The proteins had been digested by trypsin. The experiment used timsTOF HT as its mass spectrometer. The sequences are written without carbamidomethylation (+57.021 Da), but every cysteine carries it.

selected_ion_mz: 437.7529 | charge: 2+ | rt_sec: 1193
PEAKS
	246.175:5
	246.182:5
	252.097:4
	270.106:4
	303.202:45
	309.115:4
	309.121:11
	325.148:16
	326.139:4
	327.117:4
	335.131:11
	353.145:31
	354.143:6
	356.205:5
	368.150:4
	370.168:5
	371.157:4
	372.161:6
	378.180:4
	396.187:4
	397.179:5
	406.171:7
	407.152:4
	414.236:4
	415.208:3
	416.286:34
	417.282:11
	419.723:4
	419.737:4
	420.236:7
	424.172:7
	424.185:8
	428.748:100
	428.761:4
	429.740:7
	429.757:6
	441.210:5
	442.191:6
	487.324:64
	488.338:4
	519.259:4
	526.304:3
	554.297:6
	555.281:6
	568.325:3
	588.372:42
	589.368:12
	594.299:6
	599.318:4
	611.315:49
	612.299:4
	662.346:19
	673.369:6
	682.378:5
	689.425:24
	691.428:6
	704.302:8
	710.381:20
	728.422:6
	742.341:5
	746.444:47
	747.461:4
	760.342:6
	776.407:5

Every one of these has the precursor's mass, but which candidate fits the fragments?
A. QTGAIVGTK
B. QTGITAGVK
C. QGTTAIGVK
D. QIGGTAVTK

C, which is QGTTAIGVK.

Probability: 0.99
Ions assigned:
- 246.182: y2
- 303.202: y3
- 416.286: y4
- 487.324: y5
- 588.372: y6
- 689.425: y7
- 746.444: y8
- 270.106: b3-NH3
- 370.168: b4-H2O
- 371.157: b4-NH3
- 441.210: b5-H2O
- 442.191: b5-NH3
- 554.297: b6-H2O
- 555.281: b6-NH3
- 611.315: b7-H2O
- 612.299: b7-NH3
- 710.381: b8-H2O
- 428.748: precursor-H2O++